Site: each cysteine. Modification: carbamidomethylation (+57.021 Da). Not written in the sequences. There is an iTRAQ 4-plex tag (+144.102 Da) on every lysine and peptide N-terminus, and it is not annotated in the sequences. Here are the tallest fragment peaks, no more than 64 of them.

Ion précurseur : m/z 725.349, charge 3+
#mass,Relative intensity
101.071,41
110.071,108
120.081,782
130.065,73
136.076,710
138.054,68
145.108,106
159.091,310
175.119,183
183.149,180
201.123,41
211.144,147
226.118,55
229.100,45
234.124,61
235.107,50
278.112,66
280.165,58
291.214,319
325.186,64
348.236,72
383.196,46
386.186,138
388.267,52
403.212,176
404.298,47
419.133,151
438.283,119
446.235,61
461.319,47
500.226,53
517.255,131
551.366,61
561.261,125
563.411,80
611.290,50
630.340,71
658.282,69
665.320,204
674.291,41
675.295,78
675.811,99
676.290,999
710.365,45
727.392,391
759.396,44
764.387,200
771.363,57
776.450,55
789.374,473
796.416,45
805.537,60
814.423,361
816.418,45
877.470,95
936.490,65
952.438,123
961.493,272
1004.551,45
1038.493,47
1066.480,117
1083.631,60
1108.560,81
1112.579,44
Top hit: ATEN[+0.9840]DIYNFFSPLNPMR
Certainty: 99%
Next best: none
Formula: C95[13C]3H144N23[15N]O30S
Share of listed intensity explained: 67%
Cleavages seen: 13 of 16
Source protein: Heterogeneous nuclear ribonucleoprotein H2 (Hnrnph2, P70333)
Position in protein: 300-316
Marked peaks: 175.12: y1, 403.21: y3, 517.26: y4, 630.34: y5, 727.39: y6, 814.42: y7, 961.49: y8, 1108.56: y9, 446.24: b3, 561.26: b4, 676.29: b5, 789.37: b6, 952.44: b7, 1066.48: b8, 386.19: y3-NH3, 500.23: y4-NH3, 710.37: y6-NH3, 796.42: y7-H2O, 658.28: b5-H2O, 771.36: b6-H2O, 183.15: int(PL-CO), 211.14: int(PL), 229.10: int(PM), 235.11: int(FS), 278.11: int(YN), 325.19: int(PLN), 120.08: imm F, 136.08: imm Y, 145.11: intact tag

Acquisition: The sample material stems from Mus musculus. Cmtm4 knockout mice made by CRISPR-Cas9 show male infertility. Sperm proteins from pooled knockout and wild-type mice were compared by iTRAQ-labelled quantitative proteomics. Recorded for this sample: material: sperm; itraq mix: Cmtm4 knockout and wild type. The digest was prepared with trypsin. The instrument used was Q Exactive.